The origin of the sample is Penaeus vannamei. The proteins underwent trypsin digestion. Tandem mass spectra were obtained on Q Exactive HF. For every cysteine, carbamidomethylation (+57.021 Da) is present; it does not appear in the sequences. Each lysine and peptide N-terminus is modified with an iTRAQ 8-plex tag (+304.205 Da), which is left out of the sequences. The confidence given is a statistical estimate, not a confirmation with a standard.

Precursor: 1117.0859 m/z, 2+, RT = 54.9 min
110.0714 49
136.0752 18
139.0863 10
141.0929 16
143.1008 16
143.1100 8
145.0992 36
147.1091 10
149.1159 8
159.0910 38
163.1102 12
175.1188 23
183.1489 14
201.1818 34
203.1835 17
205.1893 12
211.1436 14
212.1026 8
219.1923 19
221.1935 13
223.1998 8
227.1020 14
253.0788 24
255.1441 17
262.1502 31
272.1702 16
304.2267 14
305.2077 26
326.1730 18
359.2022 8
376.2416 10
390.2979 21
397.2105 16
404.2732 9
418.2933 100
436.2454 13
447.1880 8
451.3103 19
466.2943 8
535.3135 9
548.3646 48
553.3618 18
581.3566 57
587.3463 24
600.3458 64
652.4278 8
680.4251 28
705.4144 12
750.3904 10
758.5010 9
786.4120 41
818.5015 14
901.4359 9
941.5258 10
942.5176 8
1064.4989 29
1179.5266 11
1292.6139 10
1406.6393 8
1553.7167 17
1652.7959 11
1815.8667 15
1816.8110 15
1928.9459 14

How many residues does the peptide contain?
Its length is 16 residues.

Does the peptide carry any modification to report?
No, none to report.

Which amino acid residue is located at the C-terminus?
That is arginine (R).

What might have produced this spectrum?
1. LYVFNLDYDADLQSPR, probability 90%

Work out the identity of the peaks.
immonium Y at 136.0752, y1 at 175.1188, y2-17 at 255.1441, y2 at 272.1702, y3 at 359.2022, a1 at 390.2979, b1 at 418.2933, a2 at 553.3618, b2 at 581.3566, y5 at 600.3458, a3 at 652.4278, b3 at 680.4251, y7 at 786.4120, y8 at 901.4359, b5 at 941.5258, y9 at 1064.4989, y10 at 1179.5266, y11 at 1292.6139, y12 at 1406.6393, y13 at 1553.7167, y14 at 1652.7959, y15 at 1815.8667